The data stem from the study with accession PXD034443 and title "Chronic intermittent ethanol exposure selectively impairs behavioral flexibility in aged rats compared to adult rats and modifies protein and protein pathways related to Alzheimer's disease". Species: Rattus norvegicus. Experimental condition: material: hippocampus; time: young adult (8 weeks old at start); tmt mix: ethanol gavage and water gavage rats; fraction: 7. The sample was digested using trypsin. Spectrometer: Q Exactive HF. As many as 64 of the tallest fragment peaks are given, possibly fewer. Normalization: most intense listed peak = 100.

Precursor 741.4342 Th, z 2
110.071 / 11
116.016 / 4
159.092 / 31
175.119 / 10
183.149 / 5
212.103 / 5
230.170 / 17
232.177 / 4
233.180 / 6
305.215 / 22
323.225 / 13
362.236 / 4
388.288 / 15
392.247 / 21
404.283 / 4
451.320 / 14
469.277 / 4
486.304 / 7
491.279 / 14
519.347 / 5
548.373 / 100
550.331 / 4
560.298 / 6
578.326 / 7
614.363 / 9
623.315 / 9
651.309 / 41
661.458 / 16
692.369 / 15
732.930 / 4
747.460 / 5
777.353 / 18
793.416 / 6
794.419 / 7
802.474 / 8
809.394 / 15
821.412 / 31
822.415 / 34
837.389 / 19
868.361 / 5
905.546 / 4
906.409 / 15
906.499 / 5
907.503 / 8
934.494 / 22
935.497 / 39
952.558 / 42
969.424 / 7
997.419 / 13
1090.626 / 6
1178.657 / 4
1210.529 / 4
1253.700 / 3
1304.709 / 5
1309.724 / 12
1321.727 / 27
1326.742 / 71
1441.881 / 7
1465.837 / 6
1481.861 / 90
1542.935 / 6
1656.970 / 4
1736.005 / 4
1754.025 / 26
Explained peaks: {"451.320": "y1+", "548.373": "y2+", "661.458": "y3+", "1090.626": "y6+", "392.247": "b1+", "578.326": "b2+", "692.369": "b3+", "821.412": "b4+", "934.494": "b5+", "550.331": "a2+", "793.416": "a4+", "906.499": "a5+", "1481.861": "precursor+", "159.092": "immonium W", "305.215": "cleaved tag"}
Ranking:
1) [TMTpro]-SWNELPK[TMTpro] - 99%
Formula: C56[13C]14H110N12[15N]4O18
Precursor mass error: +0.2 ppm
Bond coverage: 6 of 6
Source protein: A-kinase anchor protein SPHKAP (Sphkap, P0C6C0)
Residues: 435-441
Precursor neutral mass: 1480.854 Da
Order taken from the database: none